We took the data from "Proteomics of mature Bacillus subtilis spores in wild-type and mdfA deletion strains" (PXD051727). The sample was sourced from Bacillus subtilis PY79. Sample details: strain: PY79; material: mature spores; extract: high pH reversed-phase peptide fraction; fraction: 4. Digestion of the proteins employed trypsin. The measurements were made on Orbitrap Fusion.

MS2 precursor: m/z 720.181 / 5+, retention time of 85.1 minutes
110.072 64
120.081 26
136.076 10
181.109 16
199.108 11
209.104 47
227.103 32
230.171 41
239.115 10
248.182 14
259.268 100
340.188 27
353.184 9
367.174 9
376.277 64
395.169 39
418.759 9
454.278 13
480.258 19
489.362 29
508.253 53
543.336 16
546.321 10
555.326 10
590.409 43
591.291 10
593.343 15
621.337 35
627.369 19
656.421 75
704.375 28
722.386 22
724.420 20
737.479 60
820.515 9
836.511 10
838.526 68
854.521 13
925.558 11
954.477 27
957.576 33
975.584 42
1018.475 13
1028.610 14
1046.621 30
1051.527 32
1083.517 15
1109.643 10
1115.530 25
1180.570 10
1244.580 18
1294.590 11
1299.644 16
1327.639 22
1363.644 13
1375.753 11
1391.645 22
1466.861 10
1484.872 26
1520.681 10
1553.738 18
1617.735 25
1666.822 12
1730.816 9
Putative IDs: {"HAGELLTPPGK[TMT6plex]DEM[Oxidation]DEFPELVAHTFTIK[TMT6plex]": "good"}
Calculated monoisotopic mass: 3595.8638 Da
Intensity explained: 61%
Backbone bonds with an ion: 13 of 27
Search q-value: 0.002
Taxon: Bacillus subtilis
Measured neutral mass: 3595.869 Da
Residues the ladder does not order: H1-A2, G3-E4, P8-F17, P18-V21
What each peak is: {"imm(H)": 110.072, "imm(F)": 120.081, "a2": 181.109, "internal TP": 199.108, "b2": 209.104, "internal PE": 227.103, "cleaved tag": 230.171, "internal HT": 239.115, "internal PEL": 340.188, "internal TPPG": 353.184, "a4": 367.174, "y1": 376.277, "b4": 395.169, "a5": 480.258, "y2": 489.362, "b5": 508.253, "y3": 590.409, "a6": 593.343, "b6": 621.337, "internal PGK[TMT6plex]D": 627.369, "b7-H2O": 704.375, "b7": 722.386, "internal PPGK[TMT6plex]D": 724.420, "y4": 737.479, "y5-H2O": 820.515, "y5": 838.526, "y6-H2O": 957.576, "y6": 975.584, "y7-H2O": 1028.610, "y7": 1046.621, "y11-H2O": 1466.861, "y11": 1484.872}